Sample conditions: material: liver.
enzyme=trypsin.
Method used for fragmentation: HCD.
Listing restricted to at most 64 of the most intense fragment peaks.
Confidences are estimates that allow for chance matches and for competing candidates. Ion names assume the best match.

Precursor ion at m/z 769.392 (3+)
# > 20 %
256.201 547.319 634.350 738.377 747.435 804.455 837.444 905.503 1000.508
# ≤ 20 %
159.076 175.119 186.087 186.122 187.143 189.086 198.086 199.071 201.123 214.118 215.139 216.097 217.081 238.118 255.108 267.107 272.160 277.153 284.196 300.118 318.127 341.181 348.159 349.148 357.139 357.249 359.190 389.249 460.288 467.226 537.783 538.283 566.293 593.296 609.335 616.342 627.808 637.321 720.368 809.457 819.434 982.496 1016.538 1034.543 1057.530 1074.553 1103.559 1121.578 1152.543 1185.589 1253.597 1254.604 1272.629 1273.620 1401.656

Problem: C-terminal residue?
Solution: That is arginine (R).

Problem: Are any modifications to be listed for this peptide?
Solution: No, nothing to report.

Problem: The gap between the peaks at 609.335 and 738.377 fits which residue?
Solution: Between the peaks lies a gap of 129.042, matching glutamate (E), for which the residue mass is 129.043.

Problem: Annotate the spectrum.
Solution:
175.119  y1
389.249  y3
460.288  y4
547.319  y5
634.350  y6
747.435  y7
804.455  y8
905.503  y9
1034.543  y10
1121.578  y11
1074.553  y20^2
159.076  b2
272.160  b3
359.190  b4
609.335  b6
738.377  b7
837.444  b8
1000.508  b9
1057.530  b10
1185.589  b11
593.296  b11^2
1272.629  b12
1401.656  b13
186.122  y3-H2O^2
616.342  y6-H2O
1016.538  y10-H2O
1103.559  y11-H2O
341.181  b4-H2O
720.368  b7-H2O
819.434  b8-H2O
982.496  b9-H2O
1254.604  b12-H2O
627.808  b12-H2O^2
186.087  int GQ
187.143  int TL-CO
189.086  int SE-CO
198.086  int QS-H2O
199.071  int SE-H2O
201.123  int LS
215.139  int TL
216.097  int QS
217.081  int SE
267.107  int HE
300.118  int SET-H2O
318.127  int SET
349.148  int YGQ
467.226  int SIHE

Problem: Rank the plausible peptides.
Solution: TGLSIHEVYGQSETGISSATLR
Confidence: secure, 99%

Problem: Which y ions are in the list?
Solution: y1, y3, y4, y5, y6, y7, y8, y9, y10, y11 and y20.

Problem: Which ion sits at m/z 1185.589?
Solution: The peak at m/z 1185.589 is assigned to b11, which represents the first 11 residues (TGLSIHEVYGQ), charge 1+.